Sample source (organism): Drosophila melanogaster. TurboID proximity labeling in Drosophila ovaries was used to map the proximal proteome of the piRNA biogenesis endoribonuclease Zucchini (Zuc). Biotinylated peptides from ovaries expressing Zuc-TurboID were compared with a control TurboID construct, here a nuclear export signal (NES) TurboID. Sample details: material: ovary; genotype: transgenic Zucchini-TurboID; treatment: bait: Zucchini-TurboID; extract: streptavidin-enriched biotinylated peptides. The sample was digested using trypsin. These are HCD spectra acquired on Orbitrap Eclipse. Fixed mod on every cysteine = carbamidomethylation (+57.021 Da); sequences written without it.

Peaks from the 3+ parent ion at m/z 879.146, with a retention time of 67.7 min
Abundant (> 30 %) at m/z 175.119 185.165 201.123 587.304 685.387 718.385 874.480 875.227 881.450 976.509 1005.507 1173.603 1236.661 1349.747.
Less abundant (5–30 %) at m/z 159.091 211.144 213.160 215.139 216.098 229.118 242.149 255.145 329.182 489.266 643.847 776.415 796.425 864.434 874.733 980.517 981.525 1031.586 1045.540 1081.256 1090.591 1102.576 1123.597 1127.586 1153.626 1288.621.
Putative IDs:
1. VREGQFVSAAQILFLYQPVGVDAK, high
PTMs: none
Formula: C122H191N31O34
Explained intensity: 38%
Backbone bonds with an ion: 7 of 23
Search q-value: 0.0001
Ion assignments: 201.123 -> y2-NH3, 329.182 -> int(VSAA), 489.266 -> y5, 587.304 -> b11^2, 643.847 -> b12^2, 685.387 -> y7, 796.425 -> y8-NH3, 976.509 -> y9, 1045.540 -> b10, 1173.603 -> b11, 1236.661 -> y11, 1349.747 -> y12